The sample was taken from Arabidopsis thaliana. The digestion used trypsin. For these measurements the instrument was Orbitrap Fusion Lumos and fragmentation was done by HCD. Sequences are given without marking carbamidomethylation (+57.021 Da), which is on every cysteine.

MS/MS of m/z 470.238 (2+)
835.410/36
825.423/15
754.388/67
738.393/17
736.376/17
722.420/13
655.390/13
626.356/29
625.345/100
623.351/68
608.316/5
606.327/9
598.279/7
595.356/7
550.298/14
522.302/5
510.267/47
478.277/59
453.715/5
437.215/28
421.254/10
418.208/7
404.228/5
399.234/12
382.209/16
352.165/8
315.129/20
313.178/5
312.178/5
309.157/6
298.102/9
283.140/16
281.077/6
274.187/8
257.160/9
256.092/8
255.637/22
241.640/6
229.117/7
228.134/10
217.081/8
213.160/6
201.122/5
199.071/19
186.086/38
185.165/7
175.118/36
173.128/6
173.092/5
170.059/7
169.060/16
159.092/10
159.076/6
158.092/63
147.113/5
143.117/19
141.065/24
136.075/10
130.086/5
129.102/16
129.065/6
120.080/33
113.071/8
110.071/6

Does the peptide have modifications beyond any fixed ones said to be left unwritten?
No modification to report.

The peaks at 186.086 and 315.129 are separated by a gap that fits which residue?
For a gap of 129.043, the match is glutamate (E), with residue mass 129.043.

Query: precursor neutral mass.
938.461 Da [(m/z − 1.00728) × 2].

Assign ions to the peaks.
- 175.12: y(1)
- 274.19: y(2)
- 421.25: y(3)
- 478.28: y(4)
- 625.35: y(5)
- 313.18: y(5)^2
- 754.39: y(6)
- 825.42: y(7)
- 186.09: b(2)
- 315.13: b(3)
- 257.16: y(2)-NH3
- 404.23: y(3)-NH3
- 608.32: y(5)-NH3
- 736.38: y(6)-H2O
- 169.06: b(2)-NH3
- 298.10: b(3)-NH3
- 158.09: a(2)
- 352.17: internal-FGF
- 120.08: imm(F)

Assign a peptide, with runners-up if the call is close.
NAEFGFVR
Conf.: confident
Runners-up: none in contention

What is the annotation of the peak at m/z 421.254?
What appears at m/z 421.254 is y(3), namely the last 3 residues (FVR), charge 1+.

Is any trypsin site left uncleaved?
There are none.

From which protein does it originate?
Protein FAR1-RELATED SEQUENCE 12 (FRS12, Q3E7I5), residues 726 to 733; the same sequence is also encoded elsewhere (other genes: 5).